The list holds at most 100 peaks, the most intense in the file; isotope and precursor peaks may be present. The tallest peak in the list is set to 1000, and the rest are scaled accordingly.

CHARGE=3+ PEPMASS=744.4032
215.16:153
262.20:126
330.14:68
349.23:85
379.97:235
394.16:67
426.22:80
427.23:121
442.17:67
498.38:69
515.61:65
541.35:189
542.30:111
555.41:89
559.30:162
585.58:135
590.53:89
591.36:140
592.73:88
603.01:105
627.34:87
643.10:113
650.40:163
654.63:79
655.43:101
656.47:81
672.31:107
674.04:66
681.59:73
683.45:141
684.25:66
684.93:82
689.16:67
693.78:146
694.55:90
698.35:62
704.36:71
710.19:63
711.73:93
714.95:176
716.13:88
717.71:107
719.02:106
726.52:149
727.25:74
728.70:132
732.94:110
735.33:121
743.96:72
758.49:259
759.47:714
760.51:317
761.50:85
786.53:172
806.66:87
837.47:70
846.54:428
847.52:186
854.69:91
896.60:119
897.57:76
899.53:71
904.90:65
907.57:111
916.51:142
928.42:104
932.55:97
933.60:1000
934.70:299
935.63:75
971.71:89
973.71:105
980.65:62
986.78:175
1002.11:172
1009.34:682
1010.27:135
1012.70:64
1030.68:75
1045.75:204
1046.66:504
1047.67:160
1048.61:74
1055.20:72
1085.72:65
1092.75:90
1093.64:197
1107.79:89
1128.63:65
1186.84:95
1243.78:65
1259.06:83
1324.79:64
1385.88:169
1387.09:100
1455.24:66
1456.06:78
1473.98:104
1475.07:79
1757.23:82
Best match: TLDNDIM[+15.9949]LIKLASPVTLN[+0.9840]SR [more likely than not]
Precursor neutral mass: 2230.188 Da
Marked peaks: {"262.20": "y2", "591.36": "y5", "1186.84": "y11", "650.40": "y12^2+", "1009.34": "y18^2+", "215.16": "b2", "330.14": "b3", "559.30": "b5", "672.31": "b6", "932.55": "b8", "1045.75": "b9", "426.22": "b4-H2O", "427.23": "b4-NH3", "541.35": "b5-H2O", "655.43": "b6-NH3", "928.42": "b17^2+ or y9-NH3"}

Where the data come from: The peptides come from proteins digested with trypsin. The peptides were measured on LTQ Orbitrap Elite. Fragments were measured at unit resolution, so match them within 0.5 m/z.